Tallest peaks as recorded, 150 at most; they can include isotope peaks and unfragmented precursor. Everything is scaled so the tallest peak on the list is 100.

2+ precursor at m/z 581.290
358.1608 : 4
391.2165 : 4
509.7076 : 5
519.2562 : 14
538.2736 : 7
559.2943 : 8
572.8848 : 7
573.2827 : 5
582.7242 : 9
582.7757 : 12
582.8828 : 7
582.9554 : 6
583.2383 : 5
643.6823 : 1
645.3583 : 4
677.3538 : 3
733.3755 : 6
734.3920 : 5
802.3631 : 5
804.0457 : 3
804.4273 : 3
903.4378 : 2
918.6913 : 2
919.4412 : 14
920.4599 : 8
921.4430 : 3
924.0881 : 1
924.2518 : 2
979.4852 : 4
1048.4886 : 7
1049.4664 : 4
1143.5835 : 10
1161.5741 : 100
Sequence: IEDAK(+86.04)ESQR (0.90)
Formula: C47H80N14O20
Calculated mass: 1160.5673 Da
Share of listed intensity explained: 53%
Bond coverage: 5 of 8
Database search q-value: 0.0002
Measured neutral mass: 1160.565 Da
Order not fixed by the main ion series: E6-R9
Fragment assignments: 519.2562 is y4, 733.3755 is y5, 804.4273 is y6, 919.4412 is y7, 1048.4886 is y8, 358.1608 is b3, 1161.5741 is parent

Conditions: The sample was prepared from Mus musculus. Sample details: material: kidney. Digest: trypsin. Analysis was carried out on timsTOF Pro. The software merged each recognised isotope cluster into one peak at charge 1.